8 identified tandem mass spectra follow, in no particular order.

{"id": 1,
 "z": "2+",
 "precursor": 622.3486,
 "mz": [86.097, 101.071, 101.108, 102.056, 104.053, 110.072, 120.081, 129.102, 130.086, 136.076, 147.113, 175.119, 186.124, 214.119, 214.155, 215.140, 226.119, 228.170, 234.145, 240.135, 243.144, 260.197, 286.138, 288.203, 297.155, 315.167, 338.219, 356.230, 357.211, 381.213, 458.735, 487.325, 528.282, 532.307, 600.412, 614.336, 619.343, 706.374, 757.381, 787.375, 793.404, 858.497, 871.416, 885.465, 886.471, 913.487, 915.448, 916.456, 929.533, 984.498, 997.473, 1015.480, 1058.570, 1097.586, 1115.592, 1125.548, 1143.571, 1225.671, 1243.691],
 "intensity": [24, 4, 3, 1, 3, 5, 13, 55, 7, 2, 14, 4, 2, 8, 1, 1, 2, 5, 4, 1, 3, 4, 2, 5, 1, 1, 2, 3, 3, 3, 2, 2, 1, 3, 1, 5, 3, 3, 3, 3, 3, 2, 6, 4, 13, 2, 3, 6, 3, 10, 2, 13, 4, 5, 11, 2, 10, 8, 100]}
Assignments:
y1: 147.113
y2: 260.197
y5: 487.325
y6: 600.412
y8: 858.497
y9: 929.533
y10: 1058.570
y11: 1115.592
b2: 186.124
b3: 315.167
b7: 757.381
b9: 871.416
b10: 984.498
b11: 1097.586
y1-H2O: 129.102
y1-NH3: 130.086
b3-H2O: 297.155
a1: 101.108
prec: 1243.691
immonium L/I: 86.097
immonium E: 102.056
Top candidate: KGEAEELGGLIK 0.99
Modifications: none
Calculated mass: 1242.6820 Da
Precursor error: +0.5 ppm
Cleavages seen: 9 of 11
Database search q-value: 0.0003
Protein: PCI domain-containing protein (NEMVEDRAFT_v1g219029, A7SXG5)
Residues: 56-67
Measured neutral mass: 1242.683 Da

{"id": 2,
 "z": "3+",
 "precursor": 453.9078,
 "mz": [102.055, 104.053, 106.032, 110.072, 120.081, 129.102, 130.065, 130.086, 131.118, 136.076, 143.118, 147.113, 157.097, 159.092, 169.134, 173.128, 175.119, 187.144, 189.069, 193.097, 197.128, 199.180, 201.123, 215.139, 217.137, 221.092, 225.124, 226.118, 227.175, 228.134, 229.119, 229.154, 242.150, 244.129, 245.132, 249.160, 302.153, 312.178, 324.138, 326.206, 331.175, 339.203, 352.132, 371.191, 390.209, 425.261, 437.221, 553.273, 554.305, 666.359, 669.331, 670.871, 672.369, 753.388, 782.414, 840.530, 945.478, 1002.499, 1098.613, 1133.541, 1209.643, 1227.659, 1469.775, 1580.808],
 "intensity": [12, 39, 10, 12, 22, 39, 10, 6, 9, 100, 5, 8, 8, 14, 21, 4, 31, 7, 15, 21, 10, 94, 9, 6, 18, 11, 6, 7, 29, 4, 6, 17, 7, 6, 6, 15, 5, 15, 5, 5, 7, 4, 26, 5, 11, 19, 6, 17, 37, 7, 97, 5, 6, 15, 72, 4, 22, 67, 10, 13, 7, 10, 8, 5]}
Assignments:
y1: 175.119
y2: 312.178
y3: 425.261
y4: 554.305
y5: 669.331
y6: 782.414
y7: 945.478
y8: 1002.499
y9: 1133.541
b2: 227.175
a2: 199.180
internal MG: 189.069
internal GY-CO: 193.097
internal ID-CO: 201.123
internal LM-CO: 217.137
internal GY: 221.092
internal ID: 229.119
internal LM: 245.132
internal LMG: 302.153
internal MGY: 352.132
immonium E: 102.055
immonium M: 104.053
immonium H: 110.072
immonium Y: 136.076
Top candidate: LLMGYIDELHR 0.99
Modifications: none
Calculated mass: 1358.7017 Da
Precursor error: -0.1 ppm
Cleavages seen: 9 of 10
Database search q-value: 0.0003
Protein: Transcription elongation regulator 1 (NEMVEDRAFT_v1g183813, A7RZN2)
Residues: 801-811
Measured neutral mass: 1358.702 Da

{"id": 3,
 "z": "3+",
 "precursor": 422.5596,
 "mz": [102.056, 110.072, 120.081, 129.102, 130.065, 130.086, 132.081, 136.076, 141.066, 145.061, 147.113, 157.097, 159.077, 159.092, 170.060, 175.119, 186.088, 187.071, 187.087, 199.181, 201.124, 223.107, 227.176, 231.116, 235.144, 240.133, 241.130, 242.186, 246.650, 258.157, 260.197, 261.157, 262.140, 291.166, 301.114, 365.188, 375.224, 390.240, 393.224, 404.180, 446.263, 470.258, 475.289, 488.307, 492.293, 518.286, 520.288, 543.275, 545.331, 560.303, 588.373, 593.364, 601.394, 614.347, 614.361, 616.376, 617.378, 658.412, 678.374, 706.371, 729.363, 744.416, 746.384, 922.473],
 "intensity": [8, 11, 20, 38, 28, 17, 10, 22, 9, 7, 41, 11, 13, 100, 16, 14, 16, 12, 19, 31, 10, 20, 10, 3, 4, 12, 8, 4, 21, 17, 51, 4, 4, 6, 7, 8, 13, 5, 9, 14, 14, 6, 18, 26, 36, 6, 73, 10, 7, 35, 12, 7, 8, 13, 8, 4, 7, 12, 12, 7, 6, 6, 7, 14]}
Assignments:
y1: 147.113
y2: 260.197
y3: 375.224
y4: 446.263
y5: 560.303
y6: 746.384
b2: 258.157
b4: 520.288
b5: 706.371
y1-H2O: 129.102
y1-NH3: 130.086
y2-H2O: 242.186
y5-NH3: 543.275
y6-NH3: 729.363
y6-NH3²⁺: 365.188
b2-NH3: 241.130
a3: 393.224
a4: 492.293
a5: 678.374
internal AD-CO: 159.077
internal NA: 186.088
internal AD: 187.071
internal NAD: 301.114
immonium Y: 136.076
immonium W: 159.092
Top candidate: TRYVWNADLK 0.99
Modifications: none
Calculated mass: 1264.6564 Da
Precursor error: +0.4 ppm
Cleavages seen: 7 of 9
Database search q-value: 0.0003
Protein: Peptidase metallopeptidase domain-containing protein (NEMVEDRAFT_v1g164094, A7RY78)
Residues: 142-151
Measured neutral mass: 1264.657 Da

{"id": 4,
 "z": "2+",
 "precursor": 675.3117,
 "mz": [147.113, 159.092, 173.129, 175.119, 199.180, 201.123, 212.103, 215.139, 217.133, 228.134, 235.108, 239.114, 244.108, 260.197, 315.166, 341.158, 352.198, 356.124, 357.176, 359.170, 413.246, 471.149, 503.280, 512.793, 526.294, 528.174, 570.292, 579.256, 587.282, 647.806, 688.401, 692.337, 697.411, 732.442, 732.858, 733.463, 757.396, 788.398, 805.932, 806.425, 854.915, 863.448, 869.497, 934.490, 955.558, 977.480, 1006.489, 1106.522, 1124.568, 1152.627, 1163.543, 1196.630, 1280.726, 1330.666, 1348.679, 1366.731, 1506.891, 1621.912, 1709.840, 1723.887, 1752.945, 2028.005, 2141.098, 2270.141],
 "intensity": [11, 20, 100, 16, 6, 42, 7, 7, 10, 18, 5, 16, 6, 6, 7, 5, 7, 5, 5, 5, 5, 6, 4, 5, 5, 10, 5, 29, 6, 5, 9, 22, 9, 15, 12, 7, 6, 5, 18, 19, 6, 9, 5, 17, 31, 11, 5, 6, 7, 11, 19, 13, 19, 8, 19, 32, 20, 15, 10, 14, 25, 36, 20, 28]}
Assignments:
y1: 175.119
y5: 579.256
y6: 692.337
y9: 977.480
y10: 1106.522
y11: 1163.543
b2: 244.108
y7-NH3: 788.398
immonium W: 159.092
Top candidate: WGEDGLLGMTDR 0.90
Modifications: none
Calculated mass: 1348.6082 Da
Precursor error: +0.5 ppm
Cleavages seen: 6 of 11
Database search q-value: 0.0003
Protein: Mannosylglycerate hydrolase MGH1-like glycoside hydrolase domain-containing protein (NEMVEDRAFT_v1g243615, A7S8Q8)
Residues: 64-75
Measured neutral mass: 1348.609 Da

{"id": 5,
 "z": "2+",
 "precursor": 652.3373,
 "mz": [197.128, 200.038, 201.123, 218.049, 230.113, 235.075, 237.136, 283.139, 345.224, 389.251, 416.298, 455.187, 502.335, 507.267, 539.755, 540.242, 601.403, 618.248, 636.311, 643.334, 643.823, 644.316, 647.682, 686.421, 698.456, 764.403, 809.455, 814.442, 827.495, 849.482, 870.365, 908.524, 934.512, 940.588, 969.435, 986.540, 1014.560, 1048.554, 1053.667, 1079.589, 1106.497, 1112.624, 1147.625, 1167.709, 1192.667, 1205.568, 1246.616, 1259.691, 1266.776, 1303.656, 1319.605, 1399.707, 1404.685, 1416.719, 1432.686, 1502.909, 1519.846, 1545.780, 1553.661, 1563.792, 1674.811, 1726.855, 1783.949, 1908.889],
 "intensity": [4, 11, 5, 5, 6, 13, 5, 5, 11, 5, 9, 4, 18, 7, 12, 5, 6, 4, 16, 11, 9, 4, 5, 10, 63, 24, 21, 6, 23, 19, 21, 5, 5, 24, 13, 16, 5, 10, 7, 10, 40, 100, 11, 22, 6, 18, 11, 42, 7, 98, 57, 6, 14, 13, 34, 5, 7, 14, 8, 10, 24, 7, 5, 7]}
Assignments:
y3: 345.224
y6: 686.421
y7: 849.482
y8: 986.540
b4: 455.187
b5: 618.248
prec-H2O²⁺: 643.334
prec-NH3²⁺: 643.823
prec: 1303.656
Top candidate: DTTHYLLDGLR 0.90
Modifications: none
Calculated mass: 1302.6568 Da
Precursor error: +2.5 ppm
Cleavages seen: 4 of 10
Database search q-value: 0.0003
Measured neutral mass: 1302.660 Da

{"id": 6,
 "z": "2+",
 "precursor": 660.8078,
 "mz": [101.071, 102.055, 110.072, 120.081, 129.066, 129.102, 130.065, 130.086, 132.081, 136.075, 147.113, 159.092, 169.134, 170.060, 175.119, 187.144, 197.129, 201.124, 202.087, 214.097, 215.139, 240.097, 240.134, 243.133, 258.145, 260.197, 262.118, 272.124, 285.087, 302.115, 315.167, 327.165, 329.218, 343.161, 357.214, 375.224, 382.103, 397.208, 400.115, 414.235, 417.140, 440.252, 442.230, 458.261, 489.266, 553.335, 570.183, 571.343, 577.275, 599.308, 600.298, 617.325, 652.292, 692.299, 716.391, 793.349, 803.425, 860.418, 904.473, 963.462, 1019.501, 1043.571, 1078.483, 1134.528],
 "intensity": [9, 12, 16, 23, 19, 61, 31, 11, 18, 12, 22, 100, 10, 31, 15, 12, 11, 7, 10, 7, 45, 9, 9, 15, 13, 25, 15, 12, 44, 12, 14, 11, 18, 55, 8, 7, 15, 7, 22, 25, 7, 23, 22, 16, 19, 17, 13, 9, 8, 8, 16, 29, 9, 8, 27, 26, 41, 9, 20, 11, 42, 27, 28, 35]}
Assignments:
y1: 175.119
y4: 577.275
y5: 692.299
y6: 793.349
y8: 963.462
y9: 1078.483
b2: 243.133
a2: 215.139
prec-NH3²⁺: 652.292
immonium E: 102.055
Top candidate: LEDGLTDC[Carbamidomethyl]IER 0.90
Modifications: carbamidomethylation on C8
Calculated mass: 1319.6027 Da
Precursor error: -1.3 ppm
Cleavages seen: 6 of 10
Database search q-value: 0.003
Protein: C2 domain-containing protein (NEMVEDRAFT_v1g86315, A7RLZ1)
Residues: 746-756
Measured neutral mass: 1319.601 Da

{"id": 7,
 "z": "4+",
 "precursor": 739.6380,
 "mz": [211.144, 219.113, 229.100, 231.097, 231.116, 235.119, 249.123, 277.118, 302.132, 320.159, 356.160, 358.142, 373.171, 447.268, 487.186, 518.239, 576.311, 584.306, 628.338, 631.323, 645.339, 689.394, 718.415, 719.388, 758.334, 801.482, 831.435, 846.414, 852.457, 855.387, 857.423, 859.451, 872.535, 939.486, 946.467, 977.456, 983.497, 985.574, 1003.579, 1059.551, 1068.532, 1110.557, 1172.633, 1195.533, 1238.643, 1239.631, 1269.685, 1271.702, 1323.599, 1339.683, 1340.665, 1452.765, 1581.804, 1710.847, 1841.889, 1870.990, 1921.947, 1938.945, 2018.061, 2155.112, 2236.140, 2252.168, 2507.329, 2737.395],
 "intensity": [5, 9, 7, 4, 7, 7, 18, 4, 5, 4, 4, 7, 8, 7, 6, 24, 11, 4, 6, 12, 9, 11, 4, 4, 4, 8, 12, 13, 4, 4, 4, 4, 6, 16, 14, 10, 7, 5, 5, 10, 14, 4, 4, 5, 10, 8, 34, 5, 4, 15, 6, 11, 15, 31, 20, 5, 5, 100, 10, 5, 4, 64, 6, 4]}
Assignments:
y4: 518.239
y5: 631.323
y7: 831.435
y8: 946.467
y9: 1059.551
y10: 1172.633
y11: 1269.685
y17: 1870.990
y18: 2018.061
y19: 2155.112
y20: 2252.168
y23: 2507.329
y25: 2737.395
b2: 219.113
b3: 320.159
internal TEA: 302.132
internal TEAA: 373.171
Top candidate: AFTEAAIPHFSSGELKPLIDSILPMDR 0.99
Modifications: none
Calculated mass: 2954.5212 Da
Precursor error: +0.6 ppm
Cleavages seen: 14 of 26
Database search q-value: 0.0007
Protein: Enoyl reductase (ER) domain-containing protein (NEMVEDRAFT_v1g220205, A7T010)
Residues: 279-305
Measured neutral mass: 2954.523 Da

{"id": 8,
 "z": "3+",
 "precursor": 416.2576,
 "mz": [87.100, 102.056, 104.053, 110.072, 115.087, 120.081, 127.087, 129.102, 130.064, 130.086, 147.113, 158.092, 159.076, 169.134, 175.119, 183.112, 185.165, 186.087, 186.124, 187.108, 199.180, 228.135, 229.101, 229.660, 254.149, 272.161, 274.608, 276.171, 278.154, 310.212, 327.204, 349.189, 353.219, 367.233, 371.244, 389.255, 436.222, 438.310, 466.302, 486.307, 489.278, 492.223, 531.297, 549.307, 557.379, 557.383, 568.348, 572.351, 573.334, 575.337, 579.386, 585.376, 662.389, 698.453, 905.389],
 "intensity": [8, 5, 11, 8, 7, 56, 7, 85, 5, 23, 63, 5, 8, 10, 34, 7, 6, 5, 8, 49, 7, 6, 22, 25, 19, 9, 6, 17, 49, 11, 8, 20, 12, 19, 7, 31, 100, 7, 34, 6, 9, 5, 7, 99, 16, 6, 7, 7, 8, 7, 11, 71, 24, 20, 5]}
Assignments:
y1: 147.113
y2: 278.154
y3: 349.189
y4: 436.222
y5: 549.307
y6: 662.389
y10³⁺: 367.233
b2: 276.171
b3: 389.255
b4: 486.307
b5: 585.376
b6: 698.453
y1-H2O: 129.102
y1-NH3: 130.086
y5-H2O: 531.297
b3-H2O: 371.244
b3-H2O²⁺: 186.124
b5-NH3: 568.348
a5: 557.383
internal SA: 159.076
internal LSA-H2O: 254.149
internal LSA: 272.161
internal IPV: 310.212
internal KIPV: 438.310
immonium M: 104.053
immonium F: 120.081
Top candidate: FKIPVILSAMK 0.99
Modifications: none
Calculated mass: 1245.7519 Da
Precursor error: -0.7 ppm
Cleavages seen: 10 of 10
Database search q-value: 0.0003
Protein: Glucosylceramidase (NEMVEDRAFT_v1g168783, A7SBY2)
Residues: 183-193
Measured neutral mass: 1245.751 Da

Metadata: Species sampled: Nematostella vectensis. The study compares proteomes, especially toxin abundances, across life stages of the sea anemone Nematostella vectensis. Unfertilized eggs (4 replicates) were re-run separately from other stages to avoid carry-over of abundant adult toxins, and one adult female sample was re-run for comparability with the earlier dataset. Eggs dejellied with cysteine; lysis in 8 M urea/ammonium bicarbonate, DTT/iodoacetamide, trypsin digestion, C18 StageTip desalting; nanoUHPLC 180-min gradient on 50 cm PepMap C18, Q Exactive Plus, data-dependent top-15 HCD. The proteins were cleaved with trypsin. Multiply charged fragments may be listed at their singly charged m/z, since the data were charge-deconvoluted.